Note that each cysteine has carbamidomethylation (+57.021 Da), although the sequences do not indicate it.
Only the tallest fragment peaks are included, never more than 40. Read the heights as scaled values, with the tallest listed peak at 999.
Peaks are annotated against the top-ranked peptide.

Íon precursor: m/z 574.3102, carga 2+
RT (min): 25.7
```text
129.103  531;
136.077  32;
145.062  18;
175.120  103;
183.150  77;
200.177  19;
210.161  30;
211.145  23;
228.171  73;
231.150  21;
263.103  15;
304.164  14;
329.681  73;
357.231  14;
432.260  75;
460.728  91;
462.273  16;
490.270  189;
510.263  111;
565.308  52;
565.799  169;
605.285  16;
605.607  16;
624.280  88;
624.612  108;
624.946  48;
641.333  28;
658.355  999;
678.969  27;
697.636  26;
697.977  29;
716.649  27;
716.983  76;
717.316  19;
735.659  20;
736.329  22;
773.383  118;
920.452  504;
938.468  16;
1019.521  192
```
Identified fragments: 175.120 is y1+ +R, 304.164 is y2+ +E, 432.260 is y3+ +K, 658.355 is y5+ +PE, 329.681 is y5++, 773.383 is y6+ +D, 920.452 is y7+ +F, 460.728 is y7++, 1019.521 is y8+ +V, 510.263 is y8++, 228.171 is b2+ +KV, 490.270 is b4+ +FD, 641.333 is y5-NH3+, 210.161 is b2-H2O+, 211.145 is b2-NH3+, 357.231 is b3-H2O+, 200.177 is a2+, 462.273 is a4+, 565.308 is precursor-H2O++, 565.799 is precursor-NH3++, 263.103 is int. FD
Best match: KVFDPEKER (secure)
Modified residues: none | Calculated mass: 1146.6033 Da | Backbone bonds with an ion: 7 of 8 | From protein: Non-structural maintenance of chromosomes element 1 homolog (NSMCE1, Q8WV22) | Location: 241-249 | Organism: Homo sapiens | Neutral mass: 1146.606 Da

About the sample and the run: The analysed material came from Homo sapiens. The fragments were produced by HCD.